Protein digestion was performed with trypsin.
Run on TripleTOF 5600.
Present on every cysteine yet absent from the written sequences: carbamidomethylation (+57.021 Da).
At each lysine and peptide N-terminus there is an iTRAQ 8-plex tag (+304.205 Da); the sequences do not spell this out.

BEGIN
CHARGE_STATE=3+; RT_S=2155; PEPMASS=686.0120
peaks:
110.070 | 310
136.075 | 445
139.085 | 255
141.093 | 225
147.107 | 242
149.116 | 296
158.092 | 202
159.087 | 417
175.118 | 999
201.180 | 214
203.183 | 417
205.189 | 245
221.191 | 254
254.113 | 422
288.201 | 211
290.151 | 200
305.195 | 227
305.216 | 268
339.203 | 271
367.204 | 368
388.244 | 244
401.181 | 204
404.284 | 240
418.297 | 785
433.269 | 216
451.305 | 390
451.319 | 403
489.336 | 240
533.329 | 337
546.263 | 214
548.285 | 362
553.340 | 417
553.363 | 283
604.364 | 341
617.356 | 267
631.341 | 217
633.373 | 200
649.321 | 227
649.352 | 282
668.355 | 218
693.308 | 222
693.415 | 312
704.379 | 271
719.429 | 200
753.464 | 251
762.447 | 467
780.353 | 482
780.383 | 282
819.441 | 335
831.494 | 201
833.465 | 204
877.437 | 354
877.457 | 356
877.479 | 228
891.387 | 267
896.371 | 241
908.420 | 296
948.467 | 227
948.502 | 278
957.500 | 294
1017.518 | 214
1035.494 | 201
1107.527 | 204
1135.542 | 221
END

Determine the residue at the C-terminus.
The residue is arginine (R).

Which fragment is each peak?
158.092 y1-NH3 | 175.118 y1 | 290.151 y2 | 401.181 y3-NH3 | 433.269 b1 | 546.263 y4 | 631.341 b3-H2O | 649.352 b3 | 780.353 y6 | 877.457 b5 | 891.387 y7-NH3 | 908.420 y7 | 948.502 b6 | 1017.518 b7-H2O

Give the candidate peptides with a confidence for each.
QDTLDASLQSFQQDR, 0.99

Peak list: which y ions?
y1, y2, y4, y6 and y7.

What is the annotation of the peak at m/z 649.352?
At m/z 649.352 the ion is b3, which denotes the first 3 residues (QDT), charge 1+.